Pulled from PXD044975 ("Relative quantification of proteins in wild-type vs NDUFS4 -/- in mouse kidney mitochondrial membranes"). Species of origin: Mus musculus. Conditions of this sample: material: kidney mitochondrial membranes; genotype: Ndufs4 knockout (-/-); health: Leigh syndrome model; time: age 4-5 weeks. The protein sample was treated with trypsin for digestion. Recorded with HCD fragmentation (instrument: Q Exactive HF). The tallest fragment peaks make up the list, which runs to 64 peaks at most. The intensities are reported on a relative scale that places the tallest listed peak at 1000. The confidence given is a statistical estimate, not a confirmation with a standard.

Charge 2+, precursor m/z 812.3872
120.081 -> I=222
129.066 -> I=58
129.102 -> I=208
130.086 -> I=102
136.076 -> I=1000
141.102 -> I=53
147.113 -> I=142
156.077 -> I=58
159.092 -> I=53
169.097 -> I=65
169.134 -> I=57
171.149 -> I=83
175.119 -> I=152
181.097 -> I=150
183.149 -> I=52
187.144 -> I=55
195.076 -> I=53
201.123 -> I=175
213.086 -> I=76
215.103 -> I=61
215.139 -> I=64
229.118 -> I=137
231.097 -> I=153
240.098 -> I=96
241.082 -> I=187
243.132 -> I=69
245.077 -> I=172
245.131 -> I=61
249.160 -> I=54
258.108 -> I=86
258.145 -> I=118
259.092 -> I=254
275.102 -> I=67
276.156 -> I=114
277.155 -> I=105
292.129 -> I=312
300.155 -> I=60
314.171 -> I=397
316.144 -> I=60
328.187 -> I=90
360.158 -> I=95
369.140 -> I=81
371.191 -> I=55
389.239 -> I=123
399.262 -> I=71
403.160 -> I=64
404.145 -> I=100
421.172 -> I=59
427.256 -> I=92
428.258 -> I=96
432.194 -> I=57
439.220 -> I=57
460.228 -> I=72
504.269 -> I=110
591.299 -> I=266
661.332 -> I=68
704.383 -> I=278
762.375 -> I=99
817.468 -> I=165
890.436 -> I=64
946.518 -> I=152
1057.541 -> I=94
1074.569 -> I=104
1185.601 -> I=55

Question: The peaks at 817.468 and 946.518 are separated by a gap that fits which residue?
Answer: A gap of 129.050 fits glutamate (E), residue mass 129.043.

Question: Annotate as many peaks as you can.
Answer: y1 +K (147.11), y2 +E (276.16), y3 +I (389.24), y4 +D (504.27), y5 +S (591.30), y6 +L (704.38), y7 +I (817.47), y8 +E (946.52), y9 +Q (1074.57), b2 +EE (259.09), y1-H2O (129.10), y1-NH3 (130.09), y2-H2O (258.15), y9-NH3 (1057.54), y10-NH3 (1185.60), b2-H2O (241.08), b3-H2O (404.15), a2 (231.10), int(LS) (201.12), int(EI-CO) (215.14), int(DI) (229.12), int(QE-H2O) (240.10), int(EI) (243.13), int(QE) (258.11), int(YQ) (292.13), int(QEI) (371.19), int(EYQ-H2O) (403.16), int(EYQ) (421.17), immonium Y (136.08)

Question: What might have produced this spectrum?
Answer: EEYQQEILSDIEK (prob. 0.90)

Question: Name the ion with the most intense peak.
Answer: For m/z 136.076, the assignment is immonium Y: the immonium ion of tyrosine.

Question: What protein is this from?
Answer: UDP-glucuronosyltransferase 1-2 (Ugt1a2, P70691), residues 86 to 98.

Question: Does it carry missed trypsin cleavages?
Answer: There are none.